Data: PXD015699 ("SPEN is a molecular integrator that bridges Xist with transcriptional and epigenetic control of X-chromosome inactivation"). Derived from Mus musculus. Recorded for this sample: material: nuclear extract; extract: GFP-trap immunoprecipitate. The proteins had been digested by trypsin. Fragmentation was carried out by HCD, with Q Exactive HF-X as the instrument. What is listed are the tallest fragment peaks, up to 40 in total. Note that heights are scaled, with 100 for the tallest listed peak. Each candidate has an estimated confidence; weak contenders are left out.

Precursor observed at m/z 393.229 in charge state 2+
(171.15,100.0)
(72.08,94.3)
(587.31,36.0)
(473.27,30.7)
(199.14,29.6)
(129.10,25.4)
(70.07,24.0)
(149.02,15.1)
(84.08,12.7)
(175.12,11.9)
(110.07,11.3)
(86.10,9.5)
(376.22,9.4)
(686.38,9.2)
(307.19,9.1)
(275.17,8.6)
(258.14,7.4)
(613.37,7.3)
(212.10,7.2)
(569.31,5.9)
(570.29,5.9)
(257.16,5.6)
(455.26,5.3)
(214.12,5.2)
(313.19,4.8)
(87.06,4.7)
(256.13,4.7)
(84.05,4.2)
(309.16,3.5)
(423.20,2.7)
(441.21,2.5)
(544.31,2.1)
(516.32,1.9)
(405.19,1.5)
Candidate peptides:
1) VAAAPTQK 0.99
PTMs: none | Molecular formula: C34H60N10O11 | Calculated monoisotopic mass: 784.4443 Da | Share of listed intensity explained: 48% | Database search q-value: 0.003 | Observed mass: 784.443 Da
Fragment annotation: {"immonium P": 70.07, "immonium V": 72.08, "immonium Q-NH3": 84.05, "immonium K-NH3": 84.08, "y1-H2O": 129.10, "int AAA": 214.12, "y2-H2O": 257.16, "y2-NH3": 258.14, "y2": 275.17, "b4": 313.19, "y3": 376.22, "y4-H2O": 455.26, "y4": 473.27, "y5": 544.31, "y7": 686.38}